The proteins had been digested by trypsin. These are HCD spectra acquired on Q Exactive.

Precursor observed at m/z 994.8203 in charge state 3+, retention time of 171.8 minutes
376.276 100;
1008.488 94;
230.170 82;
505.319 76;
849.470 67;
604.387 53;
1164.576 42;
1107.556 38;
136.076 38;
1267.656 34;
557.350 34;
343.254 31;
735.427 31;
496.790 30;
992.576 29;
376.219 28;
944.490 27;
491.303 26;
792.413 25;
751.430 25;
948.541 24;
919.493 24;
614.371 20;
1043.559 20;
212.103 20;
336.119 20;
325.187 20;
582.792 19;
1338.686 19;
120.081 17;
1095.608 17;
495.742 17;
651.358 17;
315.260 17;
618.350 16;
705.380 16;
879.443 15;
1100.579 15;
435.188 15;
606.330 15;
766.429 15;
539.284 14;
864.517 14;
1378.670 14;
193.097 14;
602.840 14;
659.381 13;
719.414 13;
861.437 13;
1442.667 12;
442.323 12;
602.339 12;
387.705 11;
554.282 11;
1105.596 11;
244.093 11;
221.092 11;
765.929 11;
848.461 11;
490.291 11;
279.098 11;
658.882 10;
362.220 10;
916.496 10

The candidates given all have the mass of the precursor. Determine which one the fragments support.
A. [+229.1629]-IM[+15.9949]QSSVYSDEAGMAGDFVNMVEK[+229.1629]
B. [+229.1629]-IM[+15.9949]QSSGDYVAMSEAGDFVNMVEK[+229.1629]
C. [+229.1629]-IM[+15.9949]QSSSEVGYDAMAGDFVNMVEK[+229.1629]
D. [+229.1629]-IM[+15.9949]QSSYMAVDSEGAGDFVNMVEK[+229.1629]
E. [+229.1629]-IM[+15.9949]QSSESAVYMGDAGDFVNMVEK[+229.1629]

[+229.1629]-IM[+15.9949]QSSSEVGYDAMAGDFVNMVEK[+229.1629] (C). Matched b and y fragment ions: 14 for A, 14 for B, 19 for C, 14 for D and 15 for E.

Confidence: strong, 90%
Ions assigned:
376.28: y1
1008.49: b7
230.17: cleaved tag
505.32: y2
849.47: y5
604.39: y3
1164.58: b9
1107.56: b8
136.08: Imm-Y
1267.66: y9
343.25: b1
735.43: y4
944.49: b7-CH4SO
792.41: b5
948.54: y6
1043.56: b8-CH4SO
336.12: int(GYD)
1338.69: y10
120.08: Imm-F
1095.61: y7
315.26: a1
618.35: b3
705.38: b4
879.44: b6
1100.58: b9-CH4SO
435.19: int(VGYD)
1378.67: b11-CH4SO
193.10: int(GY-CO)
861.44: b6-H2O
1442.67: b11
244.09: int(AGD)
221.09: int(GY)
490.29: b2
279.10: int(YD)